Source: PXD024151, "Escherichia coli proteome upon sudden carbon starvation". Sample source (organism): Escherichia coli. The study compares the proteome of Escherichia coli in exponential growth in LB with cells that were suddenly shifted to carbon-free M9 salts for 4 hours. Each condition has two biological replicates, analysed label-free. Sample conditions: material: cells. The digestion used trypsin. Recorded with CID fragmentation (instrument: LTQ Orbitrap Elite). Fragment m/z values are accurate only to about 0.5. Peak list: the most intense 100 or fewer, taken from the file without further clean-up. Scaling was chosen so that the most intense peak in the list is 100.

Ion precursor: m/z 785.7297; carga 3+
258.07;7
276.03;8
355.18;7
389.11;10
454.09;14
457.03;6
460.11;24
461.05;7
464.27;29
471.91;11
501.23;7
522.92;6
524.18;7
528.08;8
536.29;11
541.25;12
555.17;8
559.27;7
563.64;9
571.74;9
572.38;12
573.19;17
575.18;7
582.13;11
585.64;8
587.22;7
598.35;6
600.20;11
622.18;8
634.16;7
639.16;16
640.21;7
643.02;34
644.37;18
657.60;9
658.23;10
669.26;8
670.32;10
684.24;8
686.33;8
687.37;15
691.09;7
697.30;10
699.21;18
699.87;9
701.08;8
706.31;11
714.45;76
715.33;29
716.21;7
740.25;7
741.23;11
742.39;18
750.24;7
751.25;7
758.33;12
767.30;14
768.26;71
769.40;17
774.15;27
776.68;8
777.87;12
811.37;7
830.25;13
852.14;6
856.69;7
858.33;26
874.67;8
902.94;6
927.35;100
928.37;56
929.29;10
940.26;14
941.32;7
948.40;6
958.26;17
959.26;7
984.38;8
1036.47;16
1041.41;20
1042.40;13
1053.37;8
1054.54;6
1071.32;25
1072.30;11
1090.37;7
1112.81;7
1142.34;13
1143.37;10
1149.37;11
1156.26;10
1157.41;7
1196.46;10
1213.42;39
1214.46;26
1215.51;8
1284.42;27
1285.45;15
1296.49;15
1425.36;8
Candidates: {"EKGAQNGC[+57.0215]IIAGDNPDAALALEK": "99%"}
Mods: carbamidomethylation on C8
Formula: C98H163N29O36S
Precursor error: +5.8 ppm
Explained intensity: 51%
Bonds covered: 11 of 22
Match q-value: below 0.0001
Protein: Carbamoyl phosphate synthase small chain (carA, P0A6F2)
Species: Escherichia coli
Precursor neutral mass: 2354.167 Da
Residues the ladder does not order: E1-I9, G12-D13, D16-A17, E22-K23
Ion assignments: 276.03 (y2+), 389.11 (y3+), 460.11 (y4+), 461.05 (y4+ 13C), 464.27 (y9++), 536.29 (b10++), 555.17 (y5-H2O+), 571.74 (b11++), 573.19 (y5+), 600.20 (b12++ or a6+), 643.02 (y13++), 644.37 (y6+), 657.60 (b13++), 697.30 (y7-H2O+), 699.21 (y14++), 714.45 (b14++), 830.25 (y8+), 927.35 (y9+), 928.37 (y9+ 13C), 940.26 (b9-H2O+), 948.40 (b19++), 958.26 (b9+), 959.26 (b9+ 13C), 1041.41 (y10+), 1042.40 (y10+ 13C), 1053.37 (b10-H2O+), 1054.54 (b10-H2O+ 13C), 1071.32 (b10+), 1072.30 (b10+ 13C), 1142.34 (b11+), 1143.37 (b11+ 13C), 1196.46 (y12-NH3+), 1213.42 (y12+), 1214.46 (y12+ 13C), 1284.42 (y13+), 1285.45 (y13+ 13C)